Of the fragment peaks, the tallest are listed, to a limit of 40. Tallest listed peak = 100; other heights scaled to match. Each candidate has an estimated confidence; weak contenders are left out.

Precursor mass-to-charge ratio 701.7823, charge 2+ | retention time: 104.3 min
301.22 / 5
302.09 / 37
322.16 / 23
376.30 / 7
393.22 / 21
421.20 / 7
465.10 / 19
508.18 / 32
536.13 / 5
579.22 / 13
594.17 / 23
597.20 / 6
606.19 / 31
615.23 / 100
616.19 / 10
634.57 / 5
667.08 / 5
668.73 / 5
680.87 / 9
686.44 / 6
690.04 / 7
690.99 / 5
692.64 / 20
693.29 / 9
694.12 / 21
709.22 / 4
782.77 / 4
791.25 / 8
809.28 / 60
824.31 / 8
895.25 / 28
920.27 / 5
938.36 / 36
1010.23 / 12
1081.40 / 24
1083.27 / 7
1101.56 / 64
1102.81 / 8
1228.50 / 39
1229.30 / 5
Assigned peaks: [(322.16, "y2+"), (393.22, "y3+"), (508.18, "y4+"), (579.22, "y5+"), (694.12, "y6+"), (809.28, "y7+"), (938.36, "y8+"), (1101.56, "y9+"), (615.23, "y10++"), (302.09, "b2+"), (465.10, "b3+"), (594.17, "b4+"), (709.22, "b5+"), (824.31, "b6+"), (895.25, "b7+"), (1010.23, "b8+"), (1081.40, "b9+"), (1228.50, "b10+"), (376.30, "y3-NH3+"), (791.25, "y7-H2O+"), (920.27, "y8-H2O+"), (1083.27, "y9-H2O+"), (606.19, "y10-H2O++"), (692.64, "precursor-H2O++")]
Rank 1: (+42.01)-MQYEDDADAFR - near certain
Modifications: acetylation on the N-terminus
Molecular formula: C59H83N15O23S
Precursor error: -0.5 ppm
Backbone bonds with an ion: 10 of 10
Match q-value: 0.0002
Source protein: DUF214 family protein (PAPYR_256, A0ABQ8UV89)
Location: 1-11
Order not shown by the fragments: none

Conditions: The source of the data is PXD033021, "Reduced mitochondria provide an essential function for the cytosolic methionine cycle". Species sampled: Paratrimastix pyriformis. Experimental condition: material: cells; tmt channels: differential centrifugation subcellular fractions (LOPIT). The peptides result from digestion with trypsin. Fragmentation: CID; instrument: Orbitrap Fusion. MS2 resolution: low (0.5 m/z tolerance).